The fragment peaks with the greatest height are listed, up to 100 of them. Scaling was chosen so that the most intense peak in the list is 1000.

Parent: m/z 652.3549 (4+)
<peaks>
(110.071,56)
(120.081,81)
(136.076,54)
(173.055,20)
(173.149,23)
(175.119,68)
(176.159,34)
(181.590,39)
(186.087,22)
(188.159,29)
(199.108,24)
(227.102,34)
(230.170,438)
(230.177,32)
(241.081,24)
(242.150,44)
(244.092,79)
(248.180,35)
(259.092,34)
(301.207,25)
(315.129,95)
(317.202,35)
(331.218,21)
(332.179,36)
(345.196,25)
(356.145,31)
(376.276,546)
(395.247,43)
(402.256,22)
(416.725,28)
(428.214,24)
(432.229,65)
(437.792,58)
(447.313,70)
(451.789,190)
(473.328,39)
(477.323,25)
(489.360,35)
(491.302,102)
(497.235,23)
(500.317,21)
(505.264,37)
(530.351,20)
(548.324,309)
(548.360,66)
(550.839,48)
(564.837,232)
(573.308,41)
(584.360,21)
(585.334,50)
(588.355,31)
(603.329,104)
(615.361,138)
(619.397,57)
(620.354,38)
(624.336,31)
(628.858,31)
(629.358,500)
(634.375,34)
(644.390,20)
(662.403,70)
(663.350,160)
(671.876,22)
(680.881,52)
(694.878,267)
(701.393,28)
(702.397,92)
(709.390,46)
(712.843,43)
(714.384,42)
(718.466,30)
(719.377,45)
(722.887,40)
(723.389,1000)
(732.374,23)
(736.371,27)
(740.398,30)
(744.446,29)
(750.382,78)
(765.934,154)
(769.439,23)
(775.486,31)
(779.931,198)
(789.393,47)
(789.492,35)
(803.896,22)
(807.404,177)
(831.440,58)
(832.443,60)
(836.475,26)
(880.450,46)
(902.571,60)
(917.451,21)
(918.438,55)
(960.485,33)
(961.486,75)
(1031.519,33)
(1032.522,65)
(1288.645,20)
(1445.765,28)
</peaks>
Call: [TMT6plex]-SDK[TMT6plex]LPEEMGLLQGSN[Deamidated]GDK[TMT6plex] (confidence 0.99)
Chemical formula: C103[13C]12H191N24[15N]3O38S | Cleavages seen: 17 of 17
Fragment matches: int. N[Deamidated]G (173.06), int. QG (186.09), int. PE-CO (199.11), int. PE (227.10), whole tag (230.17), int. EE-H2O (241.08), int. LQ (242.15), int. EE (259.09), b1 (317.20), y4(2+) (332.18), int. PEE (356.15), y1 (376.28), b3(2+) (395.25), b2 (432.23), b4(2+) (451.79), y2 (491.30), b5(2+) (500.32), y3 (548.32), b6(2+) (564.84), y17(4+) (573.31), b7-H2O(2+) (620.35), b7(2+) (629.36), y4 (663.35), b8(2+) (694.88), b9-H2O(2+) (714.38), b9(2+) (723.39), y5-H2O (732.37), y5 (750.38), b10(2+) (779.93), y6-H2O (789.39), b3 (789.49), y6 (807.40), b11(2+) (836.48), b4 (902.57), y7-H2O (917.45), y7-NH3 (918.44), y8-NH3 (1031.52), b9 (1445.77)

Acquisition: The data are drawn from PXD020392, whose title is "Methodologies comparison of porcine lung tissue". The sample was prepared from Sus scrofa domesticus. The protease used was trypsin. The instrument in this experiment was Orbitrap Fusion Lumos; ions were fragmented by HCD.